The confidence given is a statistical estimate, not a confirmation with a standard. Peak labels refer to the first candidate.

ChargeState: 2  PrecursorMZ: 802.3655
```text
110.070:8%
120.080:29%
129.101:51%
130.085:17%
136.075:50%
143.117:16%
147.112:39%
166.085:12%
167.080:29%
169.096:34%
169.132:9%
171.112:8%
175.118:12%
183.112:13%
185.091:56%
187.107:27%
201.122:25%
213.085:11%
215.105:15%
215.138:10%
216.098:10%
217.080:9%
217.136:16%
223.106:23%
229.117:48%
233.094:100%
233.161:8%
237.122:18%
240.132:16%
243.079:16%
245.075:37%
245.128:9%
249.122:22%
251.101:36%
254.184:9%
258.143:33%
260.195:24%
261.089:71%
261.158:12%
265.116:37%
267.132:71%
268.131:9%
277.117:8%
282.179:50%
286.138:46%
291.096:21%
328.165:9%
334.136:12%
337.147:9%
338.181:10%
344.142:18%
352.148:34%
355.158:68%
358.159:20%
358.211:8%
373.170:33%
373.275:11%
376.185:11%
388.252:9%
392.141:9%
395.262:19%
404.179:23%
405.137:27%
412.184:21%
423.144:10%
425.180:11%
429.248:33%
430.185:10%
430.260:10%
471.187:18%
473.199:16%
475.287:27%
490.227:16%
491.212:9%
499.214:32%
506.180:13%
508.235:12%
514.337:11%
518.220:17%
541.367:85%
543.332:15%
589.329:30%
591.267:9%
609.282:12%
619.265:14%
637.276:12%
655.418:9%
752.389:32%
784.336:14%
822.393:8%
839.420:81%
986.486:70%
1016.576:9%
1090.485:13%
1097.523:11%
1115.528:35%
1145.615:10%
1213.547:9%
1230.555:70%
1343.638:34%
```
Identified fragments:
- y1 +K, 147.112
- y2 +L, 260.195
- y3 +Q, 388.252
- y4 +S, 475.287
- y5 +N, 589.329
- y6 +Y, 752.389
- y7 +S, 839.420
- y8 +F, 986.486
- y9 +E, 1115.528
- y10 +D, 1230.555
- y11 +L, 1343.638
- b2 +EM, 261.089
- y1-18, 129.101
- y1-17, 130.085
- y7-17, 822.393
- y9-18, 1097.523
- b2-18, 243.079
- b4-18, 471.187
- a2, 233.094
- internal LDE, 358.159
- internal DEF, 392.141
- F immonium, 120.080
- Y immonium, 136.075
Best hit: EMLDEFSYNSQLK - 99%
Modifications: none
Matched intensity: 35%
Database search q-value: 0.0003
Observed mass: 1602.716 Da

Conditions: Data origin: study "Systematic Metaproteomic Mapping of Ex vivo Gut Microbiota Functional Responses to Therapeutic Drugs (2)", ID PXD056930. Recorded for this sample: organism: human gut metagenome; material: feces (ex vivo cultured gut microbiota). The proteins underwent trypsin digestion. Spectra were recorded on Orbitrap Exploris 480 using HCD fragmentation.